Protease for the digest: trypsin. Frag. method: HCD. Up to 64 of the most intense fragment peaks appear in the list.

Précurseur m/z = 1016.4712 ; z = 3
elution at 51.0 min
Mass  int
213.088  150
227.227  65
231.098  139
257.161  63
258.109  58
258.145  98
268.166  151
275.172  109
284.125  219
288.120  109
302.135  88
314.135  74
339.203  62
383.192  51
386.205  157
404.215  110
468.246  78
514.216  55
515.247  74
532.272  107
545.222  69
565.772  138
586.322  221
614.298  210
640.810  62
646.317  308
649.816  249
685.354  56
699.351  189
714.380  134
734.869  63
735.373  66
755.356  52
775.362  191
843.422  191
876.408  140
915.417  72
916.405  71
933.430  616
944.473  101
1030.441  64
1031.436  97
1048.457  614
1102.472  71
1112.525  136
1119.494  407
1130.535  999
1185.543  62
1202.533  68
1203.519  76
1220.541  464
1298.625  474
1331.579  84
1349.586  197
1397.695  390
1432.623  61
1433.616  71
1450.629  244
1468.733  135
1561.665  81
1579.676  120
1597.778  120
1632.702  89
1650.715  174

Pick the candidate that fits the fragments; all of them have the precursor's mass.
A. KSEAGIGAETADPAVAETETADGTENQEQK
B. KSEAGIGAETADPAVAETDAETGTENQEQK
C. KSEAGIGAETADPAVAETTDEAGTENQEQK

Chosen: A (KSEAGIGAETADPAVAETETADGTENQEQK). b and y ions matched in the spectrum: 28 for A, 25 for B and 25 for C.

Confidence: 99%
Fragment annotation: 1130.535 -> b12 | 933.430 -> y8 | 1048.457 -> y9 | 1298.625 -> b14 | 1220.541 -> y11 | 1119.494 -> y10 | 1397.695 -> b15 | 646.317 -> y5 | 649.816 -> b14^2+ | 1450.629 -> y13 | 586.322 -> b6 | 284.125 -> internal ADP | 614.298 -> b13^2+ | 1349.586 -> y12 | 843.422 -> b9 | 775.362 -> y6 | 699.351 -> b15^2+ | 1650.715 -> y15 | 386.205 -> y3-H2O | 268.166 -> internal PAV | 213.088 -> internal DP | 876.408 -> y7 | 231.098 -> internal ET | 565.772 -> b12^2+ | 1112.525 -> b12-H2O | 1468.733 -> b16 | 714.380 -> b8 | 1597.778 -> b17 | 1579.676 -> y14 | 404.215 -> y3 | 275.172 -> y2 | 288.120 -> internal SEA | 532.272 -> y4 | 944.473 -> b10 | 258.145 -> y2-NH3 | 1031.436 -> y9-NH3 | 1632.702 -> y15-H2O | 302.135 -> internal AET | 1331.579 -> y12-H2O | 1561.665 -> y14-H2O | 468.246 -> internal PAVAE | 1203.519 -> y11-NH3 | 515.247 -> y4-NH3 | 915.417 -> y8-H2O | 1102.472 -> y10-NH3 | 1433.616 -> y13-NH3 | 916.405 -> y8-NH3 | 1202.533 -> y11-H2O | 735.373 -> b16^2+ M+1 | 1030.441 -> y9-H2O | 734.869 -> b16^2+ | 257.161 -> y2-H2O | 640.810 -> b14-H2O^2+ | 339.203 -> internal PAVA | 1432.623 -> y13-H2O | 258.109 -> internal QE | 383.192 -> internal DPAV